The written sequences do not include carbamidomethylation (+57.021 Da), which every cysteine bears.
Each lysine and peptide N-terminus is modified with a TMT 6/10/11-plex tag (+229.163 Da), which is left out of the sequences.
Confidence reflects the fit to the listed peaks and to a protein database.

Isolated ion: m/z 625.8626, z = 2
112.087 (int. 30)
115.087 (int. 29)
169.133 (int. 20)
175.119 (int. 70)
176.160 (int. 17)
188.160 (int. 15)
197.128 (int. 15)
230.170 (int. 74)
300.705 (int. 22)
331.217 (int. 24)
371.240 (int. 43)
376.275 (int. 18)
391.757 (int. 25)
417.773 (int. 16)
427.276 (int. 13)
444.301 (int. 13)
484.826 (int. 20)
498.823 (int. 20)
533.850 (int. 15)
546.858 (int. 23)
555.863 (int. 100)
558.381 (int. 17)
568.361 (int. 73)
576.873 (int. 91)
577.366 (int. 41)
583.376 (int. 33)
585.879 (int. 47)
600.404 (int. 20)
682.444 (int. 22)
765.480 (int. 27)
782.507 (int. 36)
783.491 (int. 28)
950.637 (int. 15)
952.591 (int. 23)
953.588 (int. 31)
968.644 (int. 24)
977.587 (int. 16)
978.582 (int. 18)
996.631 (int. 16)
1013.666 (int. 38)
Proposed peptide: TIRVT[+79.9663]PVR [99%]
Chemical formula: C49[13C]4H97N15[15N]O16P | Theoretical neutral mass: 1249.7111 Da | Precursor mass error: -0.3 ppm | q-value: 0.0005 | Taxon: Homo sapiens | Measured neutral mass: 1249.711 Da | Stretches of unproven order: V4-T5, P6-V7
Peaks accounted for:
  175.119 y1+ +R
  371.240 y3+ +PV
  331.217 b1+ +T
  444.301 b2+ +I
  600.404 b3+ +R
  583.376 b3-NH3+
  682.444 b4-NH3+
  782.507 b5-H3PO4+
  391.757 b5-H3PO4++
  576.873 p-H3PO4++
  112.087 Imm-R-NH3
  230.170 tag ion

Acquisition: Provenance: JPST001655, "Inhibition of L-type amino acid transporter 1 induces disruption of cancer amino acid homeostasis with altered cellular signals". The sample was obtained from Homo sapiens. Recorded for this sample: material: biliary tract cancer cells; strain: KKU-213; time: 30 min; extract: Fe(III)-IMAC phosphopeptide enrichment. The protein sample was treated with trypsin for digestion. The mass spectrometer was Q Exactive.